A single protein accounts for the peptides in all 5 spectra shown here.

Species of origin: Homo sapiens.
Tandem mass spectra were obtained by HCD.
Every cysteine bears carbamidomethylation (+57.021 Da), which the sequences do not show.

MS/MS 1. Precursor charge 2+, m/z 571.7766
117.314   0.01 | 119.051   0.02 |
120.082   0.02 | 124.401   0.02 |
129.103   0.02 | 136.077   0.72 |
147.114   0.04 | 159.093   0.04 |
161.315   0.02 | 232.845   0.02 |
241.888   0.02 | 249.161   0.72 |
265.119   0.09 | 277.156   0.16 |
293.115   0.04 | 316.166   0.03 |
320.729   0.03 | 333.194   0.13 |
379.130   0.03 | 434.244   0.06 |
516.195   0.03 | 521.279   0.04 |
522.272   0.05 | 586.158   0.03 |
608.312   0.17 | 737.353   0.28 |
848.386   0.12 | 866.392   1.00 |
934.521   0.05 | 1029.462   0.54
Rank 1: IYEESSTWK
Chance of being right: 0.99
Peaks accounted for:
m/z 129.10: y1-H2O
m/z 136.08: Imm-Y
m/z 147.11: y1
m/z 159.09: Imm-W
m/z 249.16: a2
m/z 265.12: int(YE-CO)
m/z 277.16: b2
m/z 293.12: int(YE)
m/z 316.17: y2-NH3
m/z 333.19: y2
m/z 434.24: y3
m/z 521.28: y4
m/z 608.31: y5
m/z 737.35: y6
m/z 848.39: y7-H2O
m/z 866.39: y7
m/z 1029.46: y8

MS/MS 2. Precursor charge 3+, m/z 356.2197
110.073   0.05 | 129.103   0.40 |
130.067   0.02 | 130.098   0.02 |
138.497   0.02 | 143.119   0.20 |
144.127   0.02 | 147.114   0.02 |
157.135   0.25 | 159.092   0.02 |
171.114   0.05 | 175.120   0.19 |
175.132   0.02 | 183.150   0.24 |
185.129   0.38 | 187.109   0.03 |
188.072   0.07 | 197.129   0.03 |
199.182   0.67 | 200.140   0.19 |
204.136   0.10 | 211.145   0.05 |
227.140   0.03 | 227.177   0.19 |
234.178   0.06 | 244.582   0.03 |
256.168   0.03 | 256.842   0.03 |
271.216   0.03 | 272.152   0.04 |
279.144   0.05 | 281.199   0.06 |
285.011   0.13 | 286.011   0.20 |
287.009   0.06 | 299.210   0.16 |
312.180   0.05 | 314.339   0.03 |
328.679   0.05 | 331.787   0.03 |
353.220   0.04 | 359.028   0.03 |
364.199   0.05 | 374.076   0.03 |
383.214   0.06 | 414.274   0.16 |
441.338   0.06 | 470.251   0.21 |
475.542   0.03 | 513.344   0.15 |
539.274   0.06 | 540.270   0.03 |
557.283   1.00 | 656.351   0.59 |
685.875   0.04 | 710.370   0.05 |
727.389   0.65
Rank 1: IIIAVSSAHR
Chance of being right: 0.99
Peaks accounted for:
m/z 110.07: Imm-H
m/z 143.12: int(AV-CO)
m/z 157.14: int(IA-CO)
m/z 171.11: int(AV)
m/z 175.12: y1
m/z 185.13: int(IA)
m/z 187.11: int(VS)
m/z 199.18: a2
m/z 227.18: b2
m/z 279.14: y5(2+)
m/z 312.18: y2
m/z 328.68: y6(2+)
m/z 364.20: y7(2+)
m/z 383.21: y3
m/z 470.25: y4
m/z 539.27: y5-H2O
m/z 557.28: y5
m/z 656.35: y6
m/z 710.37: y7-NH3
m/z 727.39: y7

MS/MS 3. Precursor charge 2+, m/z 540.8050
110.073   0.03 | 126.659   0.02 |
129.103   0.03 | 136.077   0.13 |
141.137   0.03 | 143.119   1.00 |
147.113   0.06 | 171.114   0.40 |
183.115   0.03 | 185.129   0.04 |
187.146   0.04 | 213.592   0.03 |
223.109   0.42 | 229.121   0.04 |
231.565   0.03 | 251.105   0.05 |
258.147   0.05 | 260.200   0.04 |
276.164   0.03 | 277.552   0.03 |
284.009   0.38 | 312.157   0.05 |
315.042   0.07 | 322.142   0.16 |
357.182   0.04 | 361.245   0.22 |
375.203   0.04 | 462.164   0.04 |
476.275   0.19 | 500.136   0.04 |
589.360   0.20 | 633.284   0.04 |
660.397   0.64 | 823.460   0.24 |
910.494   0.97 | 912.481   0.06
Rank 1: AVSYAIDTLK
Chance of being right: 0.99
Peaks accounted for:
m/z 129.10: y1-H2O
m/z 136.08: Imm-Y
m/z 143.12: a2
m/z 147.11: y1
m/z 171.11: b2
m/z 185.13: int(AI)
m/z 223.11: int(SY-CO)
m/z 229.12: int(ID)
m/z 251.11: int(SY)
m/z 258.15: b3
m/z 260.20: y2
m/z 322.14: int(SYA)
m/z 361.25: y3
m/z 476.28: y4
m/z 589.36: y5
m/z 660.40: y6
m/z 823.46: y7
m/z 910.49: y8

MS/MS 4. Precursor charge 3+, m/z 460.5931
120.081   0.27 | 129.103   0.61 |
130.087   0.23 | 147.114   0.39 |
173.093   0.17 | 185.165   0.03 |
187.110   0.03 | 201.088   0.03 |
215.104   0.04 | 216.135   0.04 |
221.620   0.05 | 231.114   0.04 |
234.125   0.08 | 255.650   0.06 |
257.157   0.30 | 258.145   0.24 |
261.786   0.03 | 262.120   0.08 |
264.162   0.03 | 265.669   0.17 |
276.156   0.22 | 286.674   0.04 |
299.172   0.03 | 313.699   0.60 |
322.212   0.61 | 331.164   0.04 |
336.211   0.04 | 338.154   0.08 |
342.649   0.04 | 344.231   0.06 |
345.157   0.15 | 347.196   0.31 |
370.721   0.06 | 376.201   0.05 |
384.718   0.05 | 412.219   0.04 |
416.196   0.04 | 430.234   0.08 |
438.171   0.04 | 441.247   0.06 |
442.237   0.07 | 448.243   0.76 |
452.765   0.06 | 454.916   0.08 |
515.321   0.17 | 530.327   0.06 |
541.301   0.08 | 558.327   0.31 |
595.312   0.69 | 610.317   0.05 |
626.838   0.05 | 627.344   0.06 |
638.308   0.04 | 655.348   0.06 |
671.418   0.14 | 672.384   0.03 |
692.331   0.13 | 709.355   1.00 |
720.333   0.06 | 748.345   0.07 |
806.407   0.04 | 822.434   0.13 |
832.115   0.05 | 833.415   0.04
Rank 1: KSKDVINFTAEK
Chance of being right: 0.99
Peaks accounted for:
m/z 120.08: Imm-F
m/z 129.10: y1-H2O
m/z 130.09: y1-NH3
m/z 147.11: y1
m/z 173.09: int(TA)
m/z 187.11: int(DV-CO)
m/z 201.09: int(AE)
m/z 215.10: int(DV)
m/z 216.14: b2
m/z 221.62: b4-NH3(2+)
m/z 234.13: int(NF-CO)
m/z 258.15: y2-H2O
m/z 262.12: int(NF)
m/z 276.16: y2
m/z 331.16: int(SKD)
m/z 336.21: b6(2+)
m/z 344.23: b3
m/z 347.20: y3
m/z 384.72: b7-NH3(2+)
m/z 430.23: y4-H2O
m/z 441.25: b4-H2O
m/z 442.24: b4-NH3
m/z 448.24: y4
m/z 454.92: prec-NH3(3+)
m/z 541.30: b5-NH3
m/z 558.33: b5
m/z 595.31: y5
m/z 671.42: b6
m/z 692.33: y6-NH3
m/z 709.36: y6
m/z 822.43: y7

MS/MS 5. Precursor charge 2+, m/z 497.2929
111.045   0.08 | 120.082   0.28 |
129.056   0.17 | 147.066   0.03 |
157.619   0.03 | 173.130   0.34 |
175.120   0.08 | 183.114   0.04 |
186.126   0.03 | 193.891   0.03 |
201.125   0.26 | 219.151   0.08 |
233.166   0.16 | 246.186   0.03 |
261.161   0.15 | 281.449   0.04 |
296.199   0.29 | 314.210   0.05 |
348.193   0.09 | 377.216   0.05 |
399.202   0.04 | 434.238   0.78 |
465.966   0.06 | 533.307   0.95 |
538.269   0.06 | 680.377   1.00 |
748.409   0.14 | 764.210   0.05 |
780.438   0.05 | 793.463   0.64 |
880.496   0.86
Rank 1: ISLFVGTTR
Chance of being right: 0.99
Peaks accounted for:
m/z 120.08: Imm-F
m/z 173.13: a2
m/z 175.12: y1
m/z 183.11: b2-H2O
m/z 201.13: b2
m/z 233.17: int(LF-CO)
m/z 261.16: int(LF)
m/z 296.20: b3-H2O
m/z 314.21: b3
m/z 348.19: int(SLF)
m/z 377.22: y3
m/z 434.24: y4
m/z 533.31: y5
m/z 680.38: y6
m/z 793.46: y7
m/z 880.50: y8

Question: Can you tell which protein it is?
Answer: Molybdopterin synthase catalytic subunit (MOCS2, O96007).

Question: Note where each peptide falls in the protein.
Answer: KSKDVINFTAEK (42-53), ISLFVGTTR (71-79), IIIAVSSAHR (135-144), AVSYAIDTLK (150-159), IYEESSTWK (169-177).

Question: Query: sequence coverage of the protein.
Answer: They cover 50 of 188 residues (27%).